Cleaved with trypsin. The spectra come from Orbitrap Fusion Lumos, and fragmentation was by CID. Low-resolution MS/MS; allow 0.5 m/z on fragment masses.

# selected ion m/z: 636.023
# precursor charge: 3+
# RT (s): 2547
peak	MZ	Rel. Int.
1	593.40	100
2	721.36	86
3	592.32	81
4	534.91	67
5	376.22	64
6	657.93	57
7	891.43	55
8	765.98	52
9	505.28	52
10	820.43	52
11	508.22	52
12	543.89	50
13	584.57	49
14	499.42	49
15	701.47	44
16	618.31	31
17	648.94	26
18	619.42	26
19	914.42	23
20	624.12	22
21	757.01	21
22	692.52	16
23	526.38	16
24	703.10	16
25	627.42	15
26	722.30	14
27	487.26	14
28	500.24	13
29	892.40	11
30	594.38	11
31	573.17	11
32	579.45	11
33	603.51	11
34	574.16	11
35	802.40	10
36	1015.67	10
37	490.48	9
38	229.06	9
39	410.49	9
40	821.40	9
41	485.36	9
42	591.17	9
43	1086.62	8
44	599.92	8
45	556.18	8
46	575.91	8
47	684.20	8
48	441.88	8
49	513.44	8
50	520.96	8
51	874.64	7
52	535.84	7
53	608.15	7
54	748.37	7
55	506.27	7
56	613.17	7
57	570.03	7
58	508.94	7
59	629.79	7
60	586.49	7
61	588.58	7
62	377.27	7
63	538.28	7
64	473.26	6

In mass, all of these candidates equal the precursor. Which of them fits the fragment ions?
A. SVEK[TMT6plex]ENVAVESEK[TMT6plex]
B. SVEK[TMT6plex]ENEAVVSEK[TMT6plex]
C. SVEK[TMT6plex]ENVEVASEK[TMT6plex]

Option A, SVEK[TMT6plex]ENVAVESEK[TMT6plex]. For the b and y ions, the match counts are 16 for A, 8 for B and 11 for C.

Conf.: 99%
Fragment assignments: 376.22 -> y1, 505.28 -> y2, 592.32 -> y3, 721.36 -> y4, 820.43 -> y5, 891.43 -> y6, 802.40 -> b5, 1015.67 -> b7, 508.22 -> b7^2, 1086.62 -> b8, 543.89 -> b8^2, 593.40 -> b9^2, 657.93 -> b10^2, 701.47 -> b11^2, 765.98 -> b12^2, 499.42 -> b7-H2O^2, 534.91 -> b8-H2O^2, 648.94 -> b10-H2O^2, 692.52 -> b11-H2O^2, 757.01 -> b12-H2O^2, 377.27 -> y1 13C, 506.27 -> y2 13C, 722.30 -> y4 13C, 821.40 -> y5 13C, 892.40 -> y6 13C